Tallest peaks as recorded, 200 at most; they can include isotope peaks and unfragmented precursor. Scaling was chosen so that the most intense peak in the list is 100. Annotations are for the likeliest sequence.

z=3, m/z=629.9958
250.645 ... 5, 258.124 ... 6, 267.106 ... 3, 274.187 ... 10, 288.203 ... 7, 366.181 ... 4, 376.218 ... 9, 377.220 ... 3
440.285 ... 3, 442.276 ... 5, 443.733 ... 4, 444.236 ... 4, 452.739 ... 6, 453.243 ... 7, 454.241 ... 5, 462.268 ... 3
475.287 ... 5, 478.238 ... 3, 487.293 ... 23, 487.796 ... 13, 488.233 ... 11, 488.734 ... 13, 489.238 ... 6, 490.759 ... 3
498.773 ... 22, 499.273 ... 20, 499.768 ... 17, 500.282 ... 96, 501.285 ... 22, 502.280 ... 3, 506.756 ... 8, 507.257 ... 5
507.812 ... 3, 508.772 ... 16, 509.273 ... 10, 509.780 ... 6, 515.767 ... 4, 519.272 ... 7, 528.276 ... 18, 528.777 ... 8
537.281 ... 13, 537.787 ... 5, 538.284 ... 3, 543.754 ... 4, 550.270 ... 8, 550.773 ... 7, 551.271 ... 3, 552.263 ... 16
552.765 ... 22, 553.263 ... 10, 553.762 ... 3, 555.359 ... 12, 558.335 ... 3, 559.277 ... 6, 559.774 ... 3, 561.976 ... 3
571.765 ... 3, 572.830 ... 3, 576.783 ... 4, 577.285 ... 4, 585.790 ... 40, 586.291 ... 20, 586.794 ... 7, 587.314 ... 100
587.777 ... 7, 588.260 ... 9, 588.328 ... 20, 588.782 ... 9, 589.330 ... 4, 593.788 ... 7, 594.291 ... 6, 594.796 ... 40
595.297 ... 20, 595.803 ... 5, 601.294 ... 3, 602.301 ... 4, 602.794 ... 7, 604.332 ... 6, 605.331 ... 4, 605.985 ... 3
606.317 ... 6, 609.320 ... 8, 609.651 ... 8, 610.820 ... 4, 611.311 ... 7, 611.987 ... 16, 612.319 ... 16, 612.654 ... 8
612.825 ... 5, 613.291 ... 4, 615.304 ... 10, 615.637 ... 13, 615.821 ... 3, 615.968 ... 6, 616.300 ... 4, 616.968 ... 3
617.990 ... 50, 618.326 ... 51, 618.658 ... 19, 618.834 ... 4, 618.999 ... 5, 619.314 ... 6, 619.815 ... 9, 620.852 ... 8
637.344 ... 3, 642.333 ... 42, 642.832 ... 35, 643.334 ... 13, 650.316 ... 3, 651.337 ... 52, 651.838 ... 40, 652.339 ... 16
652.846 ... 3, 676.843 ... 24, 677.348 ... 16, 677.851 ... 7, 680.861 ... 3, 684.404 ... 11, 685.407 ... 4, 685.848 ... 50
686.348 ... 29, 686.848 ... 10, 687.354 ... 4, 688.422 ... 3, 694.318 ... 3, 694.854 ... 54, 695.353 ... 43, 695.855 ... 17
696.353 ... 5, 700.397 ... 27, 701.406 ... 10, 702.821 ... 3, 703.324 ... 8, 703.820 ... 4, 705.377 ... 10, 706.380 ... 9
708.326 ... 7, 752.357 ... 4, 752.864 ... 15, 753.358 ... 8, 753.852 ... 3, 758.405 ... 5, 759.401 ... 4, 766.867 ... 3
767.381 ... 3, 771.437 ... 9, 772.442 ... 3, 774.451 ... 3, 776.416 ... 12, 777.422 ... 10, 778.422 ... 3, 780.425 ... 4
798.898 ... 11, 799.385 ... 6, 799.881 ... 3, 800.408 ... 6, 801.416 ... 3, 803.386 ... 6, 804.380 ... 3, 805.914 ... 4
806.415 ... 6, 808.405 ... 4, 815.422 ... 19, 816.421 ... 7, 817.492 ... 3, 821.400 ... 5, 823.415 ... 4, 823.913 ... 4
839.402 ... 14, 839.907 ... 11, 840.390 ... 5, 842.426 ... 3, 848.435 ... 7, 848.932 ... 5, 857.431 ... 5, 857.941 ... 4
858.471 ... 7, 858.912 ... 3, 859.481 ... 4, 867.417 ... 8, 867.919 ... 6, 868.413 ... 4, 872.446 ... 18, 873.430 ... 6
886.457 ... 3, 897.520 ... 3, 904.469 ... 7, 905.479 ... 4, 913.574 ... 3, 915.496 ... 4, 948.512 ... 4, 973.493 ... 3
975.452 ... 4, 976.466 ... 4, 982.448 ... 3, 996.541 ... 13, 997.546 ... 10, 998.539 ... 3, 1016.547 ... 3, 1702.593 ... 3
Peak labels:
ion	m/z
y2+	274.187
y4+	500.282
y4++	250.645
y5+	587.314
y6+	700.397
y7+	815.422
y8+	872.446
y9+	973.493
y10++	515.767
y11++	559.277
y12++	602.794
y17+++	606.317
b6+	684.404
b7+	771.437
b8+	858.471
b9+	915.496
b10++	508.772
b11++	537.281
b12++	594.796
b13++	651.337
b14++	694.854
b17++	857.431
y10-H2O++	506.756
y11-H2O++	550.270
y12-H2O++	593.788
b4-NH3+	453.243
b10-H2O++	499.768
b11-H2O++	528.276
b12-H2O++	585.790
b13-H2O++	642.333
b14-H2O++	685.848
b16-H2O++	798.898
b16-NH3++	799.385
b17-H2O++	848.435
y4+ isotope	501.285
y10-H2O++ isotope	507.257
b10++ isotope	509.273
b11-H2O++ isotope	528.777
b11++ isotope	537.787
b11++ 2nd isotope	538.284
y11-H2O++ isotope	550.773
y11-H2O++ 2nd isotope	551.271
y11++ isotope	559.774
b12-H2O++ isotope	586.291
b12-H2O++ 2nd isotope	586.794
y12-H2O++ isotope	594.291
b12++ isotope	595.297
b12++ 2nd isotope	595.803
b13-H2O++ isotope	642.832
b13-H2O++ 2nd isotope	643.334
b13++ isotope	651.838
b13++ 2nd isotope	652.339
b13++ 3rd isotope	652.846
b6+ isotope	685.407
b14-H2O++ isotope	686.348
b14-H2O++ 2nd isotope	686.848
b14-H2O++ 3rd isotope	687.354
b14++ isotope	695.353
b14++ 2nd isotope	695.855
b14++ 3rd isotope	696.353
y6+ isotope	701.406
b7+ isotope	772.442
b16-NH3++ isotope	799.881
y7+ isotope	816.421
b17-H2O++ isotope	848.932
b17++ isotope	857.941
b8+ isotope	859.481
Possible sequences: {"ALRETLSSGTGDLSPEVR": "near certain, 99%"}
Precursor error: -2.2 ppm | Intensity explained: 53% | Cleavages seen: 12 of 17 | Neutral mass: 1886.966 Da | Order not fixed by the main ion series: L2-L6, P15-E16

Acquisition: Conditions of this sample: organism: acid mine drainage microbial community; material: biofilm; time: time point 0; setting: laboratory bioreactor, 40 °C, aerobic. Digestion was done with trypsin. The spectra come from LTQ Orbitrap Velos, and fragmentation was by CID.